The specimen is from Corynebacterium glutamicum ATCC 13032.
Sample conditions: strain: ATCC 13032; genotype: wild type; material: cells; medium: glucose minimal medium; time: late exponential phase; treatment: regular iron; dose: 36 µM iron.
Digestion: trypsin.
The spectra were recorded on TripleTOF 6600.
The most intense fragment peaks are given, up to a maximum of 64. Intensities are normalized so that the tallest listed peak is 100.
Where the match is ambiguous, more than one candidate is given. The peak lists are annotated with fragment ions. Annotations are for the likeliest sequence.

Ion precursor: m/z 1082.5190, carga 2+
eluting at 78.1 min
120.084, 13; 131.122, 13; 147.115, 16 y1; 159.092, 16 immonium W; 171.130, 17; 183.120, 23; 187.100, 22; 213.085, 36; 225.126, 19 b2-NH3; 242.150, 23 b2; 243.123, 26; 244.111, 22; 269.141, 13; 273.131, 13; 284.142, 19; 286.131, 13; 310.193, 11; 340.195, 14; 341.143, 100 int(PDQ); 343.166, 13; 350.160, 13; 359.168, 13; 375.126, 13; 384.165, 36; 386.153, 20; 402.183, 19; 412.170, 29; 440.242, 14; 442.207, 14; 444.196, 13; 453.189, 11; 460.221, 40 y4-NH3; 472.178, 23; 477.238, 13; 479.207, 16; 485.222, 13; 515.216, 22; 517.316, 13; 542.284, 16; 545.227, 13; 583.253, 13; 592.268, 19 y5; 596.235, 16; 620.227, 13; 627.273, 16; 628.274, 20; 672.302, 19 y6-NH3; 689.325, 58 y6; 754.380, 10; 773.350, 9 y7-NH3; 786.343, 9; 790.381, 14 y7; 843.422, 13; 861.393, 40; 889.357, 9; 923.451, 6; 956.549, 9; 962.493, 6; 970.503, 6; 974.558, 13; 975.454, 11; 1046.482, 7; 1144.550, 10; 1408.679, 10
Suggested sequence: IQGGWTDFDVAIATPDQMAK
How sure: 0.90
Close rivals: none
Calculated mass: 2163.0307 Da
Error: -3.3 ppm
Backbone bonds with an ion: 5 of 19
Protein: Large ribosomal subunit protein uL1 (rplA, Q9LAK5)
Order not fixed by the main ion series: I1-Q2, G3-A13, D16-A19